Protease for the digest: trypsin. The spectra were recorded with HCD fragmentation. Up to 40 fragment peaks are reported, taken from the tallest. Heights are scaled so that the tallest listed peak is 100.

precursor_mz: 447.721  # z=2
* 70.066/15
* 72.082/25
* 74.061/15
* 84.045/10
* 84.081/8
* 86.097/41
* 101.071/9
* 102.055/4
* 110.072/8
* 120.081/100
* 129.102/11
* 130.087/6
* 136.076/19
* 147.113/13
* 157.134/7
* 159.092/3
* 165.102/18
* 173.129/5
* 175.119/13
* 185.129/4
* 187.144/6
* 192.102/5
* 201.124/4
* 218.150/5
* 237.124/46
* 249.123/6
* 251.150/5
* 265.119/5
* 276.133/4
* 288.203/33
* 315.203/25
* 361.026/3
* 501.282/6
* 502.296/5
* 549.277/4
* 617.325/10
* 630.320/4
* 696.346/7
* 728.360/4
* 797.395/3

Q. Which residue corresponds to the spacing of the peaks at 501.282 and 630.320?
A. Delta = 129.038; match: glutamate (E) (residue mass 129.043).

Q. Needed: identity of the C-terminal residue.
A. That is lysine (K).

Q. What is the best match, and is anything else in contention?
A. TYEWPAK
Probability correct: 0.99
Runners-up: none found

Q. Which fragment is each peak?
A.
70.07  imm P
74.06  a1
84.05  imm E-H2O
84.08  imm K-NH3
102.06  imm E
129.10  y1-H2O
130.09  y1-NH3
136.08  imm Y
147.11  y1
159.09  imm W
201.12  y2-NH3
218.15  y2
237.12  a2
265.12  b2
315.20  y3
501.28  y4
630.32  y5

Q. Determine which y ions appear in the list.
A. y1, y2, y3, y4 and y5.

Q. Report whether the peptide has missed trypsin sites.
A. No, none.

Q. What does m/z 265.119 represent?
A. You are looking at b2 at m/z 265.119, which corresponds to the first 2 residues (TY), charge 1+.